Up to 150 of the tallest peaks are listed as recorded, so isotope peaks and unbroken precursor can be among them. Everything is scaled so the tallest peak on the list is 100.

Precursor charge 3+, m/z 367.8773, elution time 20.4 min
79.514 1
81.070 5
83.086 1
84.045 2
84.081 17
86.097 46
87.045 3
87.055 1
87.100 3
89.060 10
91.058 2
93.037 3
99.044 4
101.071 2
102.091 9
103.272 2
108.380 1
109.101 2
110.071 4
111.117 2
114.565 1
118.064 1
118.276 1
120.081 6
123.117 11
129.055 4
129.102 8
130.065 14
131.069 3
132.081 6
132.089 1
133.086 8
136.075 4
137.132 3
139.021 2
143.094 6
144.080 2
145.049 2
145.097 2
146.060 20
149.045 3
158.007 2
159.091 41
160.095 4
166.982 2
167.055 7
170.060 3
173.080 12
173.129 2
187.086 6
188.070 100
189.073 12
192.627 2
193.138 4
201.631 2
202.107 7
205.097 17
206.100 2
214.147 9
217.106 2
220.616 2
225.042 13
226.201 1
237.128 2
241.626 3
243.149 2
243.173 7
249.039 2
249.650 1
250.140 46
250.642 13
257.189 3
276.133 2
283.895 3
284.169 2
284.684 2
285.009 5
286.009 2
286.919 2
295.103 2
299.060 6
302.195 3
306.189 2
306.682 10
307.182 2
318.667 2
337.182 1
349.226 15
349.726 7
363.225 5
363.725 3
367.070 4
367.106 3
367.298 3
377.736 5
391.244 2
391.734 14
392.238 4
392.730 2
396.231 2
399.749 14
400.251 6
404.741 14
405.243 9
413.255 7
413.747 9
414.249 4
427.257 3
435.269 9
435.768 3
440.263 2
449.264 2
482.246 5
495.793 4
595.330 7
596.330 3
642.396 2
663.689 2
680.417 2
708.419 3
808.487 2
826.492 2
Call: RARDIITAW, probability 99%
Monoisotopic mass: 1100.6091 Da | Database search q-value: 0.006 | From protein: Interleukin-1 receptor-associated kinase 1 (IRAK1, P51617) | Neutral mass: 1100.610 Da
What each peak is: 86.097: L/I immonium, 87.100: L/I immonium isotope, 159.091: W immonium, 160.095: W immonium isotope, 187.086: y(1)-H2O, 192.627: b(3)++, 205.097: y(1), 206.100: y(1) isotope, 241.626: b(4)-NH3++, 250.140: b(4)++, 250.642: b(4)++ isotope, 276.133: y(2), 306.682: b(5)++, 307.182: b(5)++ isotope, 363.225: b(6)++, 363.725: b(6)++ isotope, 404.741: b(7)-H2O++, 405.243: b(7)-H2O++ isotope, 413.747: b(7)++, 414.249: b(7)++ isotope, 440.263: b(8)-H2O++, 449.264: b(8)++, 482.246: b(4)-NH3, 595.330: b(5)-NH3, 596.330: b(5)-NH3 isotope, 708.419: b(6)-NH3, 808.487: b(7)-H2O, 826.492: b(7)

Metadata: Sampled organism(s): Homo sapiens. Recorded for this sample: material: kidney tumour tissue; clinical group: renal cell carcinoma; extract: HLA class I immunopeptides (W6/32 immunoprecipitation); fraction: 4. Protease treatment was omitted before the peptides were measured. For these measurements the instrument was Q Exactive HF.